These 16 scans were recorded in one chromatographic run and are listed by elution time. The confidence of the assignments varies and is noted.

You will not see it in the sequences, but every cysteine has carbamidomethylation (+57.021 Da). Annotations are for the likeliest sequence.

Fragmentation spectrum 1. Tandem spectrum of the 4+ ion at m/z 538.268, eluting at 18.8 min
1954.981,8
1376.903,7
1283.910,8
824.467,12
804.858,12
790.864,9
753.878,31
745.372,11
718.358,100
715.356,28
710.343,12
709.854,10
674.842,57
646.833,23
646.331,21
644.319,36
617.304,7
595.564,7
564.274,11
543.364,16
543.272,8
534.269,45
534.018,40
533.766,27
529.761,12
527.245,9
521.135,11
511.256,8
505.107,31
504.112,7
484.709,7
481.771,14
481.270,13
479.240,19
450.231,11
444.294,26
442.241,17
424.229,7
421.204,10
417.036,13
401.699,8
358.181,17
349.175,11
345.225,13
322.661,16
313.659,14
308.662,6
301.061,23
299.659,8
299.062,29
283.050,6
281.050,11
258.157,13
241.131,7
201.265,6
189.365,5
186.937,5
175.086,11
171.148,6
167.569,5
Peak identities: 718.358 [y14++] | 674.842 [y13++] | 534.269 [parent-NH3++++ iso1] | 534.018 [parent-NH3++++] | 644.319 [b5] | 753.878 [y15++] | 715.356 [b6] | 533.766 [parent-H2O++++] | 444.294 [y4] | 646.833 [y12++ iso1] | 646.331 [y12++] | 479.240 [y14+++] | 358.181 [b6++] | 442.241 [b4] | 543.364 [y5] | 322.661 [b5++] | 481.771 [y9++ iso1] | 313.659 [b5-H2O++] | 345.225 [y3] | 258.157 [b2] | 481.270 [y9++] | 824.467 [y8] | 745.372 [y15-NH3++] | 349.175 [b6-H2O++] | 450.231 [y13+++] | 709.854 [y14-NH3++] | 421.204 [b8-H2O++] | 401.699 [b7++] | 543.272 [internal-RPSW(ox)] | 241.131 [b2-NH3] | 424.229 [b4-H2O]
Best match: TRPSW(ox)ASGSNEHGSHVVGLR
Conf.: 0.75
Precursor neutral mass: 2149.043 Da

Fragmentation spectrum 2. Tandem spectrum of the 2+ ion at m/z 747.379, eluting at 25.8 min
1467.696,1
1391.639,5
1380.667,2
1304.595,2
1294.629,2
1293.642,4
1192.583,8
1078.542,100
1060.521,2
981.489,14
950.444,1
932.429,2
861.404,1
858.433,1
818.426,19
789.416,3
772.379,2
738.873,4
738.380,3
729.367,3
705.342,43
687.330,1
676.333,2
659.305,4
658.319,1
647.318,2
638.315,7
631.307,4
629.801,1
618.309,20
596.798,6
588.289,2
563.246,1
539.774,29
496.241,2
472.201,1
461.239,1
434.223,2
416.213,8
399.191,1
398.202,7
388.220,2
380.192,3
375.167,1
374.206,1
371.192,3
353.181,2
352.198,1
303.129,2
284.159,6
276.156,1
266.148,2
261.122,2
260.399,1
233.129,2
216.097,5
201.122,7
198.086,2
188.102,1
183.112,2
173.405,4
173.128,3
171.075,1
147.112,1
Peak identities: 1078.542 [y10] | 705.342 [y7] | 539.774 [y10++] | 618.309 [y6] | 818.426 [y8] | 981.489 [y9] | 1192.583 [y11] | 416.213 [b4] | 398.202 [b4-H2O] | 638.315 [y12-H2O++] | 201.122 [b2] | 284.159 [b3-H2O] | 596.798 [y11++] | 216.097 [internal-TN] | 659.305 [b6-NH3] | 738.873 [parent-NH3++] | 1293.642 [y12] | 173.128 [a2] | 789.416 [b7] | 738.380 [parent-H2O++] | 198.086 [internal-TN-H2O] | 772.379 [b7-NH3] | 183.112 [b2-H2O] | 676.333 [b6] | 434.223 [y4] | 647.318 [y12++] | 496.241 [b5-NH3] | 1380.667 [y13] | 303.129 [internal-STN] | 388.220 [a4] | 233.129 [internal-PY-CO] | 588.289 [y11-NH3++] | 261.122 [internal-PY] | 1060.521 [b10] | 658.319 [b6-H2O] | 375.167 [internal-NPY] | 374.206 [internal-PYL] | 858.433 [b8-H2O] | 147.112 [y1] | 399.191 [b4-NH3] | 276.156 [y2] | 687.330 [y7-H2O] | 461.239 [internal-PYLS] | 472.201 [internal-PSSAQ(deam)] | 188.102 [internal-TN-CO]
Best match: LSTNPYLSPSSAQ(deam)K
Conf.: 0.99
Calculated monoisotopic mass: 1492.7409 Da; Precursor neutral mass: 1492.743 Da; Residues the ladder does not order: P9-S10, S11-A12

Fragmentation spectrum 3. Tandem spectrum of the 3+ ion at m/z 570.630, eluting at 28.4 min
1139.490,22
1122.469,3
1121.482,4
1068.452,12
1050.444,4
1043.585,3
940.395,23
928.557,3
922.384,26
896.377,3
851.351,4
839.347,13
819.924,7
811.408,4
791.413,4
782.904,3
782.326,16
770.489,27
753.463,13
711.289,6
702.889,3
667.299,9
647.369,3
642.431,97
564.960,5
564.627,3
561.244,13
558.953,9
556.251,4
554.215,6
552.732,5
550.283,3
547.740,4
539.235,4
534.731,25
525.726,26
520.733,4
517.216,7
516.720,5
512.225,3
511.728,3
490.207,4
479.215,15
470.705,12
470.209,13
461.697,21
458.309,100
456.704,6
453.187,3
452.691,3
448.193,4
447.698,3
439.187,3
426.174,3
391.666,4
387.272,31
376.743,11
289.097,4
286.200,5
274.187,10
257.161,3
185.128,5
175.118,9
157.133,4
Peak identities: 458.309 [y4] | 642.431 [y6] | 387.272 [y3] | 770.489 [y7] | 922.384 [b9-H2O] | 525.726 [b10-H2O++] | 534.731 [b10++] | 940.395 [b9] | 1139.490 [b11] | 461.697 [b9-H2O++] | 782.326 [b7] | 753.463 [y7-NH3] | 561.244 [b11-H2O++] | 839.347 [b8] | 470.705 [b9++] | 1068.452 [b10] | 274.187 [y2] | 667.299 [b6] | 175.118 [y1] | 819.924 [y15++] | 554.215 [b5] | 185.128 [internal-AL] | 286.200 [y5++] | 564.960 [parent-NH3+++] | 157.133 [internal-AL-CO] | 811.408 [y15-NH3++] | 1050.444 [b10-H2O] | 289.097 [b3] | 791.413 [y14++] | 1121.482 [b11-H2O] | 391.666 [b7++] | 1043.585 [y10] | 928.557 [y9] | 564.627 [parent-H2O+++] | 257.161 [y2-NH3] | 1122.469 [b11-NH3] | 702.889 [y13-NH3++] | 782.904 [y14-NH3++] | 647.369 [y12++]
Best match: AGCQHLN(deam)GTQALALVR
Conf.: 0.99
Calculated monoisotopic mass: 1708.8679 Da; Precursor neutral mass: 1708.868 Da; Residues the ladder does not order: none

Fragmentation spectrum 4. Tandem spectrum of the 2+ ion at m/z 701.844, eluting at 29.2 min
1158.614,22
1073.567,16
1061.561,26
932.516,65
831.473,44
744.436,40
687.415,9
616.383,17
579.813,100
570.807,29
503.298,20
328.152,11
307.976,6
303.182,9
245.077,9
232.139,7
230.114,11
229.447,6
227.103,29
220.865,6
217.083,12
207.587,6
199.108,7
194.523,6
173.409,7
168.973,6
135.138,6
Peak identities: 579.813 [y12++] | 932.516 [y10] | 831.473 [y9] | 744.436 [y8] | 570.807 [y12-H2O++] | 227.103 [internal-EP] | 1061.561 [y11] | 1158.614 [y12] | 503.298 [y5] | 616.383 [y6] | 217.083 [a2] | 328.152 [internal-PET] | 687.415 [y7] | 245.077 [b2] | 303.182 [y3] | 199.108 [internal-EP-CO] | 232.139 [y2]
Best match: DEPETSGALSLAGR
Conf.: 0.99
Calculated monoisotopic mass: 1401.6736 Da; Precursor neutral mass: 1401.673 Da; Termini: one end was not made by the enzyme; Residues the ladder does not order: D1-E2, S10-L11, G13-R14

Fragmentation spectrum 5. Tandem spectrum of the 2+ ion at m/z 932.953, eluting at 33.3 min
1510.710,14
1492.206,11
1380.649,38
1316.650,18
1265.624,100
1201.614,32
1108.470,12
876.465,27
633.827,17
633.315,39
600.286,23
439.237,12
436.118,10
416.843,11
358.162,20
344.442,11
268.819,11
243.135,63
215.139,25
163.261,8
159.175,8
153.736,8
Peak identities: 1265.624 [y11] | 243.135 [b2] | 633.315 [y11++] | 1380.649 [y12] | 876.465 [y8] | 215.139 [a2] | 600.286 [b5] | 358.162 [internal-LED] | 1316.650 [y12-CH4SO]
Best match: IELEDPYENM(ox)GAQLVK
Conf.: 0.90
Calculated monoisotopic mass: 1863.8924 Da; Precursor neutral mass: 1863.891 Da; Termini: one end was not made by the enzyme; Residues the ladder does not order: I1-E2, L3-E4, P6-E8, N9-K16

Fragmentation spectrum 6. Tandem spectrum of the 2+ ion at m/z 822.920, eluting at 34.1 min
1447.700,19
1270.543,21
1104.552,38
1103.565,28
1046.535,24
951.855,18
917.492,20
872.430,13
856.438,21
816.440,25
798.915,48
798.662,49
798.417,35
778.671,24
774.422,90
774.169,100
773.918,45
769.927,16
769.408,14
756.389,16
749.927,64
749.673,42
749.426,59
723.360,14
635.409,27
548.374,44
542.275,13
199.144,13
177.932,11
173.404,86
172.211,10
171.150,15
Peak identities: 1103.565 [y11] | 816.440 [y8] | 1046.535 [y10] | 917.492 [y9] | 171.150 [a2] | 199.144 [b2] | 542.275 [b5]
Best match: VVDDLGETGLEDAIAK
Conf.: 0.90
Calculated monoisotopic mass: 1643.8254 Da; Precursor neutral mass: 1643.825 Da; Termini: one end was not made by the enzyme; Residues the ladder does not order: D3-L5, G9-K16

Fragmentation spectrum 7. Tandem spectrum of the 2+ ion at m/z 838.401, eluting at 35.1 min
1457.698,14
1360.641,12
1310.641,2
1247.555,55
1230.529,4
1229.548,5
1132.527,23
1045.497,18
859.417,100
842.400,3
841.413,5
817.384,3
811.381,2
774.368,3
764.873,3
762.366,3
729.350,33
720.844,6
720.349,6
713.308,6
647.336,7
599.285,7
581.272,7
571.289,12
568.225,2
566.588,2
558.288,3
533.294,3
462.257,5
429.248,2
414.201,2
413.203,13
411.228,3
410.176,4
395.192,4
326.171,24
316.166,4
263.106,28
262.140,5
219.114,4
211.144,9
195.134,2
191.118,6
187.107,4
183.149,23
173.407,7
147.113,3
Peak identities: 859.417 [y8] | 1247.555 [y11] | 729.350 [y13++] | 326.171 [internal-PIN(deam)] | 183.149 [internal-PI-CO] | 1132.527 [y10] | 1045.497 [y9] | 1457.698 [y13] | 413.203 [internal-PIN(deam)S] | 1360.641 [y12] | 211.144 [internal-PI] | 647.336 [y6] | 599.285 [internal-PIN(deam)SW] | 191.118 [a2] | 720.844 [y13-H2O++ iso1] | 720.349 [y13-H2O++] | 262.140 [y2] | 841.413 [y8-H2O] | 1229.548 [y11-H2O] | 462.257 [y4] | 219.114 [b2] | 316.166 [b3] | 1230.529 [y11-NH3] | 764.873 [y14++] | 147.113 [y1] | 533.294 [y5] | 762.366 [y7] | 817.384 [b7] | 429.248 [b4]
Best match: FAPIN(deam)SWPDNASLDK
Conf.: 0.99
Calculated monoisotopic mass: 1674.7890 Da; Precursor neutral mass: 1674.787 Da; Residues the ladder does not order: S12-L13

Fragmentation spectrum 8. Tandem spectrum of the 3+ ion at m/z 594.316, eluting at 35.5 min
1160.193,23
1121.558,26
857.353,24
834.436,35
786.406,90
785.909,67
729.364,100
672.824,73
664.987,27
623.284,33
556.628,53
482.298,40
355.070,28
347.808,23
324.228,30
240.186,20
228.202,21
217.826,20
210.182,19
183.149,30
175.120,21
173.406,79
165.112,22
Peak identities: 729.364 [y12++] | 786.406 [y13++ iso1] | 672.824 [y11++] | 785.909 [y13++] | 556.628 [y14+++] | 834.436 [y14++] | 623.284 [y10++] | 183.149 [a2] | 324.228 [b3] | 175.120 [y1]
Best match: LPILVQPSGRPW(diox)DDR
Conf.: 0.35
Precursor neutral mass: 1779.926 Da

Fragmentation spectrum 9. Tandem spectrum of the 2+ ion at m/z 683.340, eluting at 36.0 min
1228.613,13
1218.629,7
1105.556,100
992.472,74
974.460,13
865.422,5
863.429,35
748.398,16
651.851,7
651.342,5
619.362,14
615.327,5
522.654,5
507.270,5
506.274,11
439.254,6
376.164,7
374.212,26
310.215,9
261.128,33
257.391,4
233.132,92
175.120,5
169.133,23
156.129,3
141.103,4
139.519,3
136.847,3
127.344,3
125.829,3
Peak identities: 1105.556 [y8] | 233.132 [a2] | 992.472 [y7] | 863.429 [y6] | 261.128 [b2] | 374.212 [b3] | 748.398 [y5] | 619.362 [y4] | 974.460 [y7-H2O] | 506.274 [y3] | 310.215 [b3-CH4SO] | 376.164 [y2-NH3] | 439.254 [b4-CH4SO] | 651.342 [parent-CH4SO++] | 175.120 [y1]
Best match: M(ox)IIEDEILW(diox)R
Conf.: 0.90
Calculated monoisotopic mass: 1364.6646 Da; Precursor neutral mass: 1364.665 Da; Residues the ladder does not order: M1-I2, L8-W9

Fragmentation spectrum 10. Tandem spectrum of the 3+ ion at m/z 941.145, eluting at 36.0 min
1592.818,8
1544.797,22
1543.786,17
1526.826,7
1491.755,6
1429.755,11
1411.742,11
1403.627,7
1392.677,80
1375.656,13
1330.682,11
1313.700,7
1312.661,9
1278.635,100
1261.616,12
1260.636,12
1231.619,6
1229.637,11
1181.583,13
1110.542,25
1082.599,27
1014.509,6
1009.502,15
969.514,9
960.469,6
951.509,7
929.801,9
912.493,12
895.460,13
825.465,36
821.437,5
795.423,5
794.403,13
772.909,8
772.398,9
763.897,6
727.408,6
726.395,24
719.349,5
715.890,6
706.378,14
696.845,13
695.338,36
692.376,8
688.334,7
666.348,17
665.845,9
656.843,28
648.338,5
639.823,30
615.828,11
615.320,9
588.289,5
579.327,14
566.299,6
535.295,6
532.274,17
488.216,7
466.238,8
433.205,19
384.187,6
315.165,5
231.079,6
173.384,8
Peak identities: 1278.635 [y12] | 1392.677 [y13] | 825.465 [b7] | 695.338 [y6] | 639.823 [y12++] | 656.843 [b12-H2O++] | 1082.599 [b10] | 1110.542 [y10] | 726.395 [b6] | 1544.797 [b14 iso1] | 433.205 [y4] | 532.274 [y5] | 1543.786 [b14] | 1009.502 [y9] | 579.327 [b5] | 706.378 [b13-H2O++] | 1375.656 [y13-NH3] | 696.845 [y13++] | 895.460 [y8] | 794.403 [y7] | 1181.583 [y11] | 912.493 [b8] | 1261.616 [y12-NH3] | 1260.636 [y12-H2O] | 1429.755 [b13] | 1411.742 [b13-H2O] | 1330.682 [b12] | 1229.637 [b11] | 969.514 [b9] | 665.845 [b12++] | 772.398 [b14++] | 1312.661 [b12-H2O] | 615.320 [b11++] | 466.238 [b4] | 1592.818 [y15] | 688.334 [y13-NH3++] | 951.509 [b9-H2O] | 1491.755 [y14] | 763.897 [b14-NH3++] | 1014.509 [b19++] | 384.187 [internal-NPAT] | 315.165 [internal-TVN]
Best match: VTHQLFVSGLM(ox)TVNPATNTVYVNN(deam)GK
Conf.: 0.85
Competing matches: VTHQLFVSGLM(ox)TVNPATNTVYVN(deam)NGK, 0.15
The fragments leave the site open.
Calculated monoisotopic mass: 2820.4116 Da; Precursor neutral mass: 2820.413 Da; Residues the ladder does not order: V1-Q4, N23-K26

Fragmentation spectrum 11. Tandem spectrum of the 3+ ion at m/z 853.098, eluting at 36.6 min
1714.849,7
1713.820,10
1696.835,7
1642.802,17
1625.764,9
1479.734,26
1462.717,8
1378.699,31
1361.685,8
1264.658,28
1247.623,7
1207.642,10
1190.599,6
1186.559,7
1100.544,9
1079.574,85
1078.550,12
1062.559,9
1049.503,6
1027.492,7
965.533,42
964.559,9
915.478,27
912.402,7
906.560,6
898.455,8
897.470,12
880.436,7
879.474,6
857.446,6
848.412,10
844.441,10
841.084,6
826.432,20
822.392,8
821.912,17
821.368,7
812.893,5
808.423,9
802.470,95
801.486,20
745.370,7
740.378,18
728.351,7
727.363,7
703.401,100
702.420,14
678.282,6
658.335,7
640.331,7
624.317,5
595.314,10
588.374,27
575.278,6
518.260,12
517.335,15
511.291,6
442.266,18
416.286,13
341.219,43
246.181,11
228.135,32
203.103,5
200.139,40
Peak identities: 703.401 [y7] | 802.470 [y8] | 1079.574 [y10] | 341.219 [b3] | 965.533 [y9] | 200.139 [a2] | 228.135 [b2] | 1378.699 [y13] | 1264.658 [y12] | 915.478 [b9] | 588.374 [y6] | 1479.734 [y14] | 826.432 [b8-H2O] | 740.378 [y14++] | 442.266 [b4] | 1642.802 [y15] | 821.912 [y15++] | 517.335 [y5] | 416.286 [y4] | 897.470 [b9-H2O] | 1078.550 [b10] | 246.181 [y2] | 844.441 [b8] | 1207.642 [y11] | 848.412 [y16-H2O++] | 1713.820 [y16] | 595.314 [y11-H2O++] | 1062.559 [y10-NH3] | 1625.764 [y15-NH3] | 1462.717 [y14-NH3] | 1361.685 [y13-NH3] | 898.455 [b9-NH3] | 727.363 [b7-H2O] | 728.351 [b7-NH3] | 1696.835 [y16-NH3] | 1247.623 [y12-NH3] | 745.370 [b7] | 658.335 [b6] | 640.331 [b6-H2O] | 1190.599 [y11-NH3] | 1049.503 [y20-H2O++] | 511.291 [b5-H2O] | 812.893 [y15-H2O++] | 624.317 [y12-NH3++]
Best match: NLLTSESVAYTNGQNYVN(deam)ATGLVK
Conf.: 0.95
Calculated monoisotopic mass: 2556.2708 Da; Precursor neutral mass: 2556.272 Da; Residues the ladder does not order: N1-L2, S5-E6, G21-L22, V23-K24

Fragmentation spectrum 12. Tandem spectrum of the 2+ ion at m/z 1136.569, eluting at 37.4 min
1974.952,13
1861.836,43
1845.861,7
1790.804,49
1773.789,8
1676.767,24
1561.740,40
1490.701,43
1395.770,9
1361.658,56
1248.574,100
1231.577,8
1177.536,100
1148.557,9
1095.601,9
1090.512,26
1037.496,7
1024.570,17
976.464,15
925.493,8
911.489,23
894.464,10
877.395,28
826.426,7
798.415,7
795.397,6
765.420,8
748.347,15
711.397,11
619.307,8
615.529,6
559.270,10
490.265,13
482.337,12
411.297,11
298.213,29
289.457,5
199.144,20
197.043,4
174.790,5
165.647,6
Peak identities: 1177.536 [y10] | 1248.574 [y11] | 1361.658 [y12] | 1790.804 [y16] | 1861.836 [y17] | 1490.701 [y13] | 1561.740 [y14] | 298.213 [b3] | 877.395 [y7] | 1090.512 [y9] | 1676.767 [y15] | 911.489 [b9] | 199.144 [b2] | 1024.570 [b10] | 748.347 [y6] | 976.464 [y8] | 1974.952 [y18] | 490.265 [y4] | 482.337 [b5] | 411.297 [b4] | 711.397 [b7] | 894.464 [b9-NH3] | 1095.601 [b11] | 1395.770 [b14] | 619.307 [y5] | 1773.789 [y16-NH3] | 765.420 [b8-NH3] | 1037.496 [y19++]
Best match: VVVLANDAELASNVEQ(deam)ESLDR
Conf.: 0.99
Calculated monoisotopic mass: 2271.1230 Da; Precursor neutral mass: 2271.123 Da; Residues the ladder does not order: S18-R21

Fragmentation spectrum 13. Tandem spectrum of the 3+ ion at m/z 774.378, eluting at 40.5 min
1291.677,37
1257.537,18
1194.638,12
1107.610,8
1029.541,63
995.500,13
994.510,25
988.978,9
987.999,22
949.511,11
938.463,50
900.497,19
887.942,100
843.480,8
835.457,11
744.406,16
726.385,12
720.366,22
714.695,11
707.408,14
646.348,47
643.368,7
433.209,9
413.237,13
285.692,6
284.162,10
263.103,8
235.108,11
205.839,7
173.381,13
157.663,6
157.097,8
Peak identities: 1257.537 [b12] | 707.408 [y7] | 235.108 [a2] | 835.457 [y9] | 433.209 [b4] | 263.103 [b2]
Best match: DFAVLDHGETDGLN(deam)GAFSVLGGK selected as M+1
Conf.: 0.30
Competing matches: DFAVLDHGETDGLNGAFSVLGGK selected as M+2, 0.30
The 1 Da shift has two readings: isotope or deamidation.
Precursor neutral mass: 2320.112 Da (M+1 peak)

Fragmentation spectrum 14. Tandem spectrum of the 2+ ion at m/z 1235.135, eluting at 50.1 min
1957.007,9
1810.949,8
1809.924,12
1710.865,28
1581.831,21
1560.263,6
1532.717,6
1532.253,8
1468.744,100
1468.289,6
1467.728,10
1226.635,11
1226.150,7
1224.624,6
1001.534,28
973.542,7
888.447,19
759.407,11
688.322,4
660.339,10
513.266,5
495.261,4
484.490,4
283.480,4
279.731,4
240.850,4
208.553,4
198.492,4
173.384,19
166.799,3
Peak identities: 1468.744 [y13] | 1710.865 [y15] | 1001.534 [b9] | 1581.831 [y14] | 888.447 [b8] | 1809.924 [y16] | 1226.635 [parent-NH3++] | 759.407 [b7] | 660.339 [b6] | 1957.007 [y17] | 1226.150 [parent-H2O++] | 973.542 [a9] | 1224.624 [y11] | 513.266 [b5] | 495.261 [b5-H2O]
Best match: PSLSQFVELPFTSTSAEFNVLR
Conf.: 0.90
Calculated monoisotopic mass: 2468.2587 Da; Precursor neutral mass: 2468.255 Da; Residues the ladder does not order: P1-Q5, P10-F11, T12-R22

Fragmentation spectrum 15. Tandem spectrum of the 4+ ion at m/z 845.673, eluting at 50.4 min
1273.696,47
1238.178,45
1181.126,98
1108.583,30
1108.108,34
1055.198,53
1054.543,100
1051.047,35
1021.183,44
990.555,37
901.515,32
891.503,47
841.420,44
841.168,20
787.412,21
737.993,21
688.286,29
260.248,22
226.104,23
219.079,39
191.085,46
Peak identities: 1054.543 [y30+++] | 1181.126 [y22++] | 191.085 [a2] | 841.420 [parent-NH3++++] | 219.079 [b2] | 990.555 [y10] | 1051.047 [y20++] | 841.168 [parent-H2O++++]
Best match: SMTDDEGVAIFISDTSDKLNHLVSTLSTAGVR
Conf.: 0.60
Precursor neutral mass: 3378.663 Da

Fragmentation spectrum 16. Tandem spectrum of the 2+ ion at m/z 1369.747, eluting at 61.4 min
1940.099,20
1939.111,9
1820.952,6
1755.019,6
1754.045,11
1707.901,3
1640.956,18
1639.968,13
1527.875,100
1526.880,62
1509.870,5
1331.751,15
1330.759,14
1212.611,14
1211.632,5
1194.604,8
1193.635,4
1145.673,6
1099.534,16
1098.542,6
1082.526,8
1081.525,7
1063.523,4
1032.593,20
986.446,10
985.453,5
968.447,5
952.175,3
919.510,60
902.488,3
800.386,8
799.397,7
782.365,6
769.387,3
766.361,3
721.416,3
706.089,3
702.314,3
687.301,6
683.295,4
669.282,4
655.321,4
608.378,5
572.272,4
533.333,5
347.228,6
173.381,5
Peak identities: 1527.875 [y15] | 919.510 [y9] | 1940.099 [y19] | 1032.593 [y10] | 1640.956 [y16] | 1331.751 [y13] | 1754.045 [y17] | 1082.526 [b11-NH3 iso1] | 1194.604 [b12-NH3] | 1081.525 [b11-NH3] | 799.397 [b8] | 1145.673 [y11] | 1098.542 [b11] | 347.228 [y3] | 782.365 [b8-NH3] | 985.453 [b10] | 1509.870 [y15-H2O] | 1211.632 [b12] | 533.333 [y5] | 968.447 [b10-NH3] | 572.272 [b6] | 683.295 [b7-NH3] | 1193.635 [b12-H2O] | 721.416 [y7] | 902.488 [y9-NH3]
Best match: INSEGAQVGELLPVGQ(deam)ILPTSTSVSLK
Conf.: 0.70
Competing matches: INSEGAQ(deam)VGELLPVGQILPTSTSVSLK, 0.05
The fragments leave the site open.
Precursor neutral mass: 2737.479 Da

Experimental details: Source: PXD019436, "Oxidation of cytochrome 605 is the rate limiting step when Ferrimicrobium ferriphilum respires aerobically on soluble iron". The sample was obtained from Ferrimicrobium acidiphilum DSM 19497. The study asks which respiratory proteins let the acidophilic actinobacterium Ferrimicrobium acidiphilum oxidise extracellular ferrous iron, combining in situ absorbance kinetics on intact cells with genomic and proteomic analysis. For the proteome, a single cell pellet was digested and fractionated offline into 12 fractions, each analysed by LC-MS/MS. Sample details: strain: DSM 19497; material: cells. The peptides result from digestion with trypsin. Spectra from Orbitrap Fusion, fragmentation method HCD.